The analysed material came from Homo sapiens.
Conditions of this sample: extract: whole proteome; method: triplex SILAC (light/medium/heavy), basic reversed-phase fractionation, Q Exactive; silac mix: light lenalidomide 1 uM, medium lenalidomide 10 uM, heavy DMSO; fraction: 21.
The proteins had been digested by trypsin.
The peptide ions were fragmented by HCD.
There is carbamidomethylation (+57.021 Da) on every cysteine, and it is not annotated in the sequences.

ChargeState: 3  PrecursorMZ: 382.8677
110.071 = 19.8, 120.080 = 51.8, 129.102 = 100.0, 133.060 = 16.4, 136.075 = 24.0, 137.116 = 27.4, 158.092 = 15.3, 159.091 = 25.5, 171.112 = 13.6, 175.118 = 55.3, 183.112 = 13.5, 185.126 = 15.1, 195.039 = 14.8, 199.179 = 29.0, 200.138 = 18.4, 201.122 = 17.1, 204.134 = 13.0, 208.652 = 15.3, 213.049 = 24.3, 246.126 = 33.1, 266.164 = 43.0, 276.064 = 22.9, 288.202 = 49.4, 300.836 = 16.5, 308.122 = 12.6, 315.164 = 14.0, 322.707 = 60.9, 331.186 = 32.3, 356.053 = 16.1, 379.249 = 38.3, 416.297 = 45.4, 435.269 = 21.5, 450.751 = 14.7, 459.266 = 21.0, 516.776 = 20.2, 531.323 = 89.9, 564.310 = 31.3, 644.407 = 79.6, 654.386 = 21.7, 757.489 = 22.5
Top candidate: NDCIIDKIR 99%
Error: -4.4 ppm
Explained intensity: 52%
Bonds covered: 8 of 8
Residues the ladder does not order: none
Ions assigned: 175.118 y1, 288.202 y2, 416.297 y3, 208.652 y3++, 531.323 y4, 266.164 y4++, 644.407 y5, 322.707 y5++, 757.489 y6, 379.249 y6++, 459.266 y7++, 516.776 y8++, 158.092 y1-NH3, 200.138 y3-NH3++, 450.751 y7-NH3++, 213.049 b2-NH3, 276.064 internal-DC